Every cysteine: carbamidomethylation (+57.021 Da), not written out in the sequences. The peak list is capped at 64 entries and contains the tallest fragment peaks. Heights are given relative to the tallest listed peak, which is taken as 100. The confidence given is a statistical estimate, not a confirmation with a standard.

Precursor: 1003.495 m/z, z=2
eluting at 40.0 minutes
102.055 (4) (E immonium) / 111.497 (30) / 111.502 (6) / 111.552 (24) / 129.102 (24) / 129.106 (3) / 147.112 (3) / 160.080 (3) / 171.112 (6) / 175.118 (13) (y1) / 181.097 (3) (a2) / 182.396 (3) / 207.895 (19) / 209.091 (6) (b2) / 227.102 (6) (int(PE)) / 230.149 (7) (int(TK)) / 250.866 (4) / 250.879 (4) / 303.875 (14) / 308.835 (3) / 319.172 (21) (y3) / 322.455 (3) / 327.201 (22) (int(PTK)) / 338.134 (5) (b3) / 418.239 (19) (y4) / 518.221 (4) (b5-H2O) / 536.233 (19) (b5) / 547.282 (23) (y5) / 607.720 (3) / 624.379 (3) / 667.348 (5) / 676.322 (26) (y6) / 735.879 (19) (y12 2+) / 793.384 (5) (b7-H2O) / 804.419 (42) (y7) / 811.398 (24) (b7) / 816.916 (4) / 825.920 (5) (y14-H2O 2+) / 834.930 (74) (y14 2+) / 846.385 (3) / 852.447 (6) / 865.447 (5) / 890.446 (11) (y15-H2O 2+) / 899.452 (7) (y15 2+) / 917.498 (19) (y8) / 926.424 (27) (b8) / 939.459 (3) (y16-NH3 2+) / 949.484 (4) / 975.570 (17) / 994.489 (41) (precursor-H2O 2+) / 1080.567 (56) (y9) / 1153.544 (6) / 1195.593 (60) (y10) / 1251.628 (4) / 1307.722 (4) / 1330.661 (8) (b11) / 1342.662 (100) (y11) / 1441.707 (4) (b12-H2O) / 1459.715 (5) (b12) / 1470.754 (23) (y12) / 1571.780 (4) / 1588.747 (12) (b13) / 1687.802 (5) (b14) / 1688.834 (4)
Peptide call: [Gln->pyro-Glu]-QPEPTKFDYLKEEVGSR
Probability correct: 99%
Modifications: cyclisation to pyroglutamate on the N-terminus
Calculated mass: 2004.9793 Da
Intensity explained: 77%
Bond coverage: 13 of 16
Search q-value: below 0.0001
Protein: Arginine-hydroxylase NDUFAF5, mitochondrial (NDUFAF5, Q5TEU4)
Observed mass: 2004.975 Da
Order taken from the database: Q1-P2, P4-T5, G15-S16

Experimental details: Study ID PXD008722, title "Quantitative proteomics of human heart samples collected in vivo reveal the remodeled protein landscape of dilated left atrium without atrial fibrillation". Sampled organism(s): Homo sapiens. Conditions of this sample: material: right atrium biopsy; clinical group: mitral valve regurgitation; fraction: 6. Proteolytic enzyme: trypsin. Instrument: Q Exactive, HCD.